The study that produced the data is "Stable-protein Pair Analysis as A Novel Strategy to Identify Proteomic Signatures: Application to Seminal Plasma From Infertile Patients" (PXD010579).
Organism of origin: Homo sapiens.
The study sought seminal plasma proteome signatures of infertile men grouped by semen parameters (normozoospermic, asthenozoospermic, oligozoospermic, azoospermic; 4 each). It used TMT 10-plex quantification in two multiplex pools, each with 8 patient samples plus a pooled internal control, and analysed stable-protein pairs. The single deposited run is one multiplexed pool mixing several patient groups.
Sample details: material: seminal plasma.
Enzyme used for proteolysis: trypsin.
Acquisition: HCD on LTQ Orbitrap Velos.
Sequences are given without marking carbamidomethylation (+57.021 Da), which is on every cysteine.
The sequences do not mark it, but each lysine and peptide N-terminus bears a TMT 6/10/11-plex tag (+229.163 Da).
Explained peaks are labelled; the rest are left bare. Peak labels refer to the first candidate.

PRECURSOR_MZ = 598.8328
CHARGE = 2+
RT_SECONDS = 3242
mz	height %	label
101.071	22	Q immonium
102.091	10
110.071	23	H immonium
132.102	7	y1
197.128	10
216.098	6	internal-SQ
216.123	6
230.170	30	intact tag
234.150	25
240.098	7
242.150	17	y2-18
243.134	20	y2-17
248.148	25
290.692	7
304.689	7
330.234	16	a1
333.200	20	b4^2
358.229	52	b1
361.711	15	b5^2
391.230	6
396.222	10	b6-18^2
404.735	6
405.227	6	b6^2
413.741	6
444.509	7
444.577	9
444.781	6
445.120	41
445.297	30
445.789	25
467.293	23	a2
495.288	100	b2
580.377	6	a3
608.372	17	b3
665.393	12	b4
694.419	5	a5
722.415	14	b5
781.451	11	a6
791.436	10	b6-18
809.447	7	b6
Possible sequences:
1. QHLGGSQQL (firm, 99%)
Modifications: only the fixed ones | Matched intensity: 66% | Backbone bonds with an ion: 7 of 8 | Protein match: Semenogelin-2 (SEMG2, Q02383) | Position in protein: 98-106 | Protein's organism: Homo sapiens | Neutral mass: 1195.651 Da | Cleavage: one end was not made by the enzyme